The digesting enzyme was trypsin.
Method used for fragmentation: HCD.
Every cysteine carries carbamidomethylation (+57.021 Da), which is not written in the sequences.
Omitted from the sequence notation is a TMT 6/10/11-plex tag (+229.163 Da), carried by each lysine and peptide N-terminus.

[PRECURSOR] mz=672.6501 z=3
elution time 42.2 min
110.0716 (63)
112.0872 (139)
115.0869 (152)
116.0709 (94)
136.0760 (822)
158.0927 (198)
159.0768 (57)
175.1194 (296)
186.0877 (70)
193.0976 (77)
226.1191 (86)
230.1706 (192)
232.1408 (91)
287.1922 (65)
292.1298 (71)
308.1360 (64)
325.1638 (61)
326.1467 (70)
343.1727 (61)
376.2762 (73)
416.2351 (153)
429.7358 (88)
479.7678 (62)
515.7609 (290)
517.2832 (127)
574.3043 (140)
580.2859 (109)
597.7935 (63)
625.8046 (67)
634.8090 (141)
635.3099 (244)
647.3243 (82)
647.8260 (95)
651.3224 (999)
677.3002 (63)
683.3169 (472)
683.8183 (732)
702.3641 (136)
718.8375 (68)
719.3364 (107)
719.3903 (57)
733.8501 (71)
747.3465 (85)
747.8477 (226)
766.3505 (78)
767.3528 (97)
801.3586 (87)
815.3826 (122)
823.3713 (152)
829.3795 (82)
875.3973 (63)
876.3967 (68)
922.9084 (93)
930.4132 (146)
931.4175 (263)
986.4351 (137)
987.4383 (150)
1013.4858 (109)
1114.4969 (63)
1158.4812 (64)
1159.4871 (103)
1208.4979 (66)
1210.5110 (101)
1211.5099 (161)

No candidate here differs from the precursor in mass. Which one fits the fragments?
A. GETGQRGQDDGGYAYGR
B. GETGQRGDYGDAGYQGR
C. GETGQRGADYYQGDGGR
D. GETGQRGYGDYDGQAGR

Final answer: B, GETGQRGDYGDAGYQGR.

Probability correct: 99%
Peak labels:
651.3224 y6
136.0760 immonium Y
683.8183 b11^2 M+1
683.3169 b11^2
175.1194 y1
515.7609 b8^2
158.0927 y1-17
230.1706 intact tag
416.2351 b2
823.3713 y8
987.4383 y9 M+1
574.3043 b4
112.0872 immonium R-17
986.4351 y9
702.3641 b5
517.2832 b3
1013.4858 b8-17
580.2859 y5
719.3364 b12^2 M+1
232.1408 y2
429.7358 b6^2
747.3465 b13^2
766.3505 y7
292.1298 int(YQ)
186.0877 int(GQ)
718.8375 b12^2
625.8046 b10^2
287.1922 b1
1158.4812 y11
343.1727 y3-17
159.0768 int(TG)